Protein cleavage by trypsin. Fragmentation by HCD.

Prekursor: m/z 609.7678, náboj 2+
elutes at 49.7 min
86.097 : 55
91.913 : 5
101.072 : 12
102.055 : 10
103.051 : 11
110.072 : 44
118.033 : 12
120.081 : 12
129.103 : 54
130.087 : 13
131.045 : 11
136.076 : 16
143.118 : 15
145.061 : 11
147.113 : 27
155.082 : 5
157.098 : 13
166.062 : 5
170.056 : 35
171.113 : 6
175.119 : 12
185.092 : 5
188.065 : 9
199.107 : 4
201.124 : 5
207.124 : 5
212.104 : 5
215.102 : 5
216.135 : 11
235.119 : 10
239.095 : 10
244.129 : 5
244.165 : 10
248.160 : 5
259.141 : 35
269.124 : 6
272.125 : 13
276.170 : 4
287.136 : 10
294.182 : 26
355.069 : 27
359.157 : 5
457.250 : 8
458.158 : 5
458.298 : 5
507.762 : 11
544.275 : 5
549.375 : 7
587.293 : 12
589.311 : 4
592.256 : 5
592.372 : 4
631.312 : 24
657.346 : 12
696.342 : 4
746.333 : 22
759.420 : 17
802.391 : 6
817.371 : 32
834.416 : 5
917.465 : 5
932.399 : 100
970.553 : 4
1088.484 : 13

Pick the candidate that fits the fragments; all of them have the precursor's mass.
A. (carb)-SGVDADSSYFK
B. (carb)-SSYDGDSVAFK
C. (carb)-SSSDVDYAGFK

A - (carb)-SGVDADSSYFK. Matched b and y ions per candidate: 12 for A, 4 for B and 4 for C.

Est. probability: 99%
Peaks accounted for:
* 932.399 = y8
* 129.103 = y1-H2O
* 259.141 = a3
* 170.056 = b2-H2O
* 817.371 = y7
* 147.113 = y1
* 294.182 = y2
* 631.312 = y5
* 746.333 = y6
* 136.076 = immonium Y
* 272.125 = internal GVD
* 157.098 = internal GV
* 130.087 = y1-NH3
* 1088.484 = y10
* 120.081 = immonium F
* 131.045 = b1
* 103.051 = a1
* 287.136 = b3
* 188.065 = b2
* 457.250 = y3
* 269.124 = b3-H2O
* 544.275 = y4
* 215.102 = internal VD
* 276.170 = y2-H2O